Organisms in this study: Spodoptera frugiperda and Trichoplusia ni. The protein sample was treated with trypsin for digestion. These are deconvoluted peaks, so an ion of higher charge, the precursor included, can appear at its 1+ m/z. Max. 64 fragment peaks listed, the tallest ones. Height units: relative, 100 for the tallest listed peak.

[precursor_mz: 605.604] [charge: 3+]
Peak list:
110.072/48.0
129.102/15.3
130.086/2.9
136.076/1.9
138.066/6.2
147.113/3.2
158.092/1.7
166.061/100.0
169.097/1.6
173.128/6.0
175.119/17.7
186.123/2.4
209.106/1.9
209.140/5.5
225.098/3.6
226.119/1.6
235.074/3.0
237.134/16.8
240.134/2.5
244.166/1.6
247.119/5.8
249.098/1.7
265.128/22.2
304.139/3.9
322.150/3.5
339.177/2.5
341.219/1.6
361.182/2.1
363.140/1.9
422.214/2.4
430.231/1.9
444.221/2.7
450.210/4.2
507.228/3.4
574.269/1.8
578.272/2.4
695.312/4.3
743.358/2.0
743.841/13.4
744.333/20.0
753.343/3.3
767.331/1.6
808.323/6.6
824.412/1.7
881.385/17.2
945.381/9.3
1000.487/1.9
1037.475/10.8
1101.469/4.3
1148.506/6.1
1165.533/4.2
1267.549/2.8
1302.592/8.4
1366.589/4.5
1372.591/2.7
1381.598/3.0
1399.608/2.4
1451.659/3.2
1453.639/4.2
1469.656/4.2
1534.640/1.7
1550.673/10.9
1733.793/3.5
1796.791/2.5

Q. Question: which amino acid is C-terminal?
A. It is arginine (R).

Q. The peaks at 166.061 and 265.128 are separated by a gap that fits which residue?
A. The separation is 99.067, consistent with valine (V) at residue mass 99.068.

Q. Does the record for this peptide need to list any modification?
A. Yes. Mods: formylation on the N-terminus and oxidation on M13.

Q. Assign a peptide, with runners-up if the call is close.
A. [Formyl]-HVPSHQGVHGNEM[Oxidation]ADR
Estimated probability: 0.85
Competing matches: n/a

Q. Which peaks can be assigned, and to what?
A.
  110.07 Imm-H
  138.07 a(1)
  158.09 y(1)-NH3
  166.06 b(1)
  175.12 y(1)
  225.10 internal SH
  237.13 a(2)
  247.12 b(2)-H2O
  265.13 b(2)
  304.14 internal PSH-H2O
  322.15 internal PSH
  361.18 y(3)
  422.21 internal HQGV
  444.22 y(4)-CH4SO
  450.21 internal PSHQ
  507.23 internal PSHQG
  753.34 b(7)-H2O
  767.33 y(14)-NH3++
  808.32 y(7)
  881.39 y(8)-CH4SO
  945.38 y(8)
  1037.48 y(10)-CH4SO
  1101.47 y(10)
  1165.53 y(11)-CH4SO
  1302.59 y(12)-CH4SO
  1366.59 y(12)
  1550.67 y(14)

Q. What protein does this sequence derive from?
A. Ribonuclease H1-like (LOC118263040, A0A9R0CVL9, Spodoptera frugiperda), residues 126 to 141 (shared; other genes: 1).

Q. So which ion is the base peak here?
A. The signal at m/z 166.061 corresponds to b(1), namely the first residue (H), charge 1+.